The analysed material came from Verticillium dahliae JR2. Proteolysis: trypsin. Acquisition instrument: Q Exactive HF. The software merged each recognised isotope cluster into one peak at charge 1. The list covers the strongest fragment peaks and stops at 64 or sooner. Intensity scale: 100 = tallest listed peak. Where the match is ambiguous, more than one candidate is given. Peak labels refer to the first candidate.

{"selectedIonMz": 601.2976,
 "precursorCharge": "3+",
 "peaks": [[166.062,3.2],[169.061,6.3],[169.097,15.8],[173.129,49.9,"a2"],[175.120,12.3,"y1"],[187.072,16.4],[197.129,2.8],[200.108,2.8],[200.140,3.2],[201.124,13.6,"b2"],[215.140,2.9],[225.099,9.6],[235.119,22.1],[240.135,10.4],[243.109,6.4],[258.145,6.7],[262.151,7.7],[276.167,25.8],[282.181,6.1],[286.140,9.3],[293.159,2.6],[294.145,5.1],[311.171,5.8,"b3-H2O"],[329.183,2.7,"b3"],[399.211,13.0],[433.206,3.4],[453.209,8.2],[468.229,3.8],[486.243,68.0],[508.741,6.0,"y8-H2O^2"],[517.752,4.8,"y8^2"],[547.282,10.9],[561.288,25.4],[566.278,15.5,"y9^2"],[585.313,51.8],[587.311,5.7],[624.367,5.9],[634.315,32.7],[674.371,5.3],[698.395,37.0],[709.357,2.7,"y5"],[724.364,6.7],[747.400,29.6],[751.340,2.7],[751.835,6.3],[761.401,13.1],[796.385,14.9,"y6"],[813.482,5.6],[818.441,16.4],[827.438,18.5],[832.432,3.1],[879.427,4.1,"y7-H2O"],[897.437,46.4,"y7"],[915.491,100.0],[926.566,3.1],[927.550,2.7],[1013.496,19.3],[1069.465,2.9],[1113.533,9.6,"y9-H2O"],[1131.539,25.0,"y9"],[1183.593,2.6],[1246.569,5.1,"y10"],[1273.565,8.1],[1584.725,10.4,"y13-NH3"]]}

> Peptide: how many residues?
The peptide has 15 residues.

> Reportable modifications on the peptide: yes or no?
No, none.

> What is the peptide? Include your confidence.
SLQNIDPHTSEYIER
Probability correct: 0.99